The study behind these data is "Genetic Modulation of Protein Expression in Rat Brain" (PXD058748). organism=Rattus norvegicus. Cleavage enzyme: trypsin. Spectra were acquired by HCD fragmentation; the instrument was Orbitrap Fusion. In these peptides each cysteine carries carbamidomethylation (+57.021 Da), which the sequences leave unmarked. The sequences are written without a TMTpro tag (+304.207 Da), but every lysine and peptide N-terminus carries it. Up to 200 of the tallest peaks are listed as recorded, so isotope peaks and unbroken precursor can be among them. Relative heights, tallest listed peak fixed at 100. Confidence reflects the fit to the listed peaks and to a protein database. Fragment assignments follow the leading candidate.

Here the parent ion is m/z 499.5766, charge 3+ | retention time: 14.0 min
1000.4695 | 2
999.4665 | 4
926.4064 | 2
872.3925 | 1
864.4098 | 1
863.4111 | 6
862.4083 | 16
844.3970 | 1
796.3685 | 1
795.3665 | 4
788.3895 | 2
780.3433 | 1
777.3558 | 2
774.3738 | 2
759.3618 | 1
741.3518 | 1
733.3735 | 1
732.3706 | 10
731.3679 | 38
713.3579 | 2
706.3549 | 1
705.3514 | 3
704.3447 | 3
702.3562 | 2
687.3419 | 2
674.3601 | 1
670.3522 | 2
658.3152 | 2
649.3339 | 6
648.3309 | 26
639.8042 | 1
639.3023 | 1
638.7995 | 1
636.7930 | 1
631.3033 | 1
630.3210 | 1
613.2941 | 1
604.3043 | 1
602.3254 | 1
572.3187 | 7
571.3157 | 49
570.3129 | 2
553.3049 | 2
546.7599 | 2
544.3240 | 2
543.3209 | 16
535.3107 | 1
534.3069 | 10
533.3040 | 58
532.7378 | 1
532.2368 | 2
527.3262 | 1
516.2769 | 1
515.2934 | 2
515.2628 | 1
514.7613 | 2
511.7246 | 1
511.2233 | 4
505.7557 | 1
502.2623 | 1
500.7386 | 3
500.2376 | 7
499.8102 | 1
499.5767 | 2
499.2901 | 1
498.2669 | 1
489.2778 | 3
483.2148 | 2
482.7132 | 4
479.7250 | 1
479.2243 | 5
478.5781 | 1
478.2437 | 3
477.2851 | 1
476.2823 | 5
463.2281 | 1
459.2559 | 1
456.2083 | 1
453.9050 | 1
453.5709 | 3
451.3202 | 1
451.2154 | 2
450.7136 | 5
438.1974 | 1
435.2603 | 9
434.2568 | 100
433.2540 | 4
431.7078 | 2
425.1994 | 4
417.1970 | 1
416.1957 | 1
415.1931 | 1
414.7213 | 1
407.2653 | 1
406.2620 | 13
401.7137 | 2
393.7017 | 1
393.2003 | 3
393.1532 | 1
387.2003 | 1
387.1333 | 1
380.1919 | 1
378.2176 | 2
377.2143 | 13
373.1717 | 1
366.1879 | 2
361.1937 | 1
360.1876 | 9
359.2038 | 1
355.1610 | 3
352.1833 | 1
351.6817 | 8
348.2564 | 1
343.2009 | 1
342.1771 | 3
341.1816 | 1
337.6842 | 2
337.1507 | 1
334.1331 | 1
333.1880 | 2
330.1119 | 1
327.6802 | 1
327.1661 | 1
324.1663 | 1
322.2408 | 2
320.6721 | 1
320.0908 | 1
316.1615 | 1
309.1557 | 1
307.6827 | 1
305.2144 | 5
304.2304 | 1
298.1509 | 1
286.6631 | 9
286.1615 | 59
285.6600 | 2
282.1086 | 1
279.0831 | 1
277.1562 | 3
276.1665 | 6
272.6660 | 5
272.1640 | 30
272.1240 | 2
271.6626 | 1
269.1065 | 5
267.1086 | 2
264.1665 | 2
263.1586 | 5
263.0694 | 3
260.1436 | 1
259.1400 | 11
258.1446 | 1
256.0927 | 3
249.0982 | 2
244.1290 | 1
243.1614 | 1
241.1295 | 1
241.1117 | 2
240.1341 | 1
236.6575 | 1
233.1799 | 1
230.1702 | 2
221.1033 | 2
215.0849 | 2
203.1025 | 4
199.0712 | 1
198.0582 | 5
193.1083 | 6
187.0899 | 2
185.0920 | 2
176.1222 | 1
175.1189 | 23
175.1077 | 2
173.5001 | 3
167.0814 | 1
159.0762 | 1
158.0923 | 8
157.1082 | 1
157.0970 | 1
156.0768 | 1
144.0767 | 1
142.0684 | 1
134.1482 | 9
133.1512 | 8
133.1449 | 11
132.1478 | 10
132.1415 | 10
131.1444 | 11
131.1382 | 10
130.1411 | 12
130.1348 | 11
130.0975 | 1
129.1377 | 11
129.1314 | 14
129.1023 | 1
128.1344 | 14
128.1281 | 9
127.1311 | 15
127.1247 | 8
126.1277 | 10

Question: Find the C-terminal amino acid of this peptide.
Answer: It is arginine (R).

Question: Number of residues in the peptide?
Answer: Length: 10 residues.

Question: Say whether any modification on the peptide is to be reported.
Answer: Yes. Mods: oxidation on M4.

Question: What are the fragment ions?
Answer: b1+ at 434.2568, b2++ at 286.1615, y5+ at 533.3040, b2+ at 571.3157, y7-CH4SO+ at 731.3679, y6+ at 648.3309, y1+ at 175.1189, y8-CH4SO+ at 862.4083, a2+ at 543.3209, tag reporter at 127.1311, tag reporter at 129.1314, tag reporter at 128.1344, y3+ at 377.2143, a1+ at 406.2620, tag reporter at 130.1411, tag reporter at 133.1449, y2-NH3+ at 259.1400, tag reporter at 131.1444, tag reporter at 129.1377, tag reporter at 130.1348, tag reporter at 126.1277, y7-CH4SO+ isotope at 732.3706, tag reporter at 132.1478, tag reporter at 131.1382, y5+ isotope at 534.3069, tag reporter at 132.1415, b2++ isotope at 286.6631, tag reporter at 134.1482, tag reporter at 128.1281, b1+ isotope at 435.2603, y3-NH3+ at 360.1876, b3++ at 351.6817, tag reporter at 133.1512, tag reporter at 127.1247, y1-NH3+ at 158.0923, b2+ isotope at 572.3187, y9-CH4SO++ at 500.2376, y6+ isotope at 649.3339, y8-CH4SO+ isotope at 863.4111, y2+ at 276.1665, HM internal at 269.1065, whole tag at 305.2144, y4+ at 476.2823, b6++ at 511.2233, TT internal at 203.1025, y9-CH4SO+ at 999.4665, y7+ at 795.3665, b5++ at 482.7132, b4++ at 425.1994, prec-CH4SO+++ at 478.2437, y9-CH4SO++ isotope at 500.7386, b2-H2O++ at 277.1562, M[Oxidation]D internal at 263.0694, y9+++ at 355.1610, TT-H2O internal at 185.0920, b3+ at 702.3562, a2+ isotope at 544.3240, y9++ at 532.2368, y8+ at 926.4064, prec+++ at 499.5767, y3+ isotope at 378.2176, y5-H2O+ at 515.2934, DGV internal at 272.1240, y9-CH4SO+ isotope at 1000.4695, y7-H2O+ at 777.3558, TT-CO internal at 175.1077, b2-H2O+ at 553.3049, HM-CO internal at 241.1117, b5++ isotope at 483.2148, DGVT internal at 373.1717, b3++ isotope at 352.1833, y5-NH3+ at 516.2769, y3-NH3+ isotope at 361.1937, prec-CH4SO+++ isotope at 478.5781, y6-NH3+ at 631.3033, y1+ isotope at 176.1222, GV internal at 157.0970, y7-CH4SO+ 2nd isotope at 733.3735, GVT internal at 258.1446, GV-CO internal at 129.1023, y7+ isotope at 796.3685, GVT-H2O internal at 240.1341, y8-CH4SO+ 2nd isotope at 864.4098, b4-H2O++ at 416.1957, M[Oxidation]DG internal at 320.0908, a1+ isotope at 407.2653, a3+ at 674.3601, y9++ isotope at 532.7378, y2-NH3+ isotope at 260.1436, y6-H2O+ at 630.3210, MM[Oxidation] internal at 279.0831, y5+ 2nd isotope at 535.3107, b6++ isotope at 511.7246, y4-NH3+ at 459.2559, y1-H2O+ at 157.1082, y3-H2O+ at 359.2038, y4+ isotope at 477.2851

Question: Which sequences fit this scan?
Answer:
1. EHMM[Oxidation]DGVTTR, 99%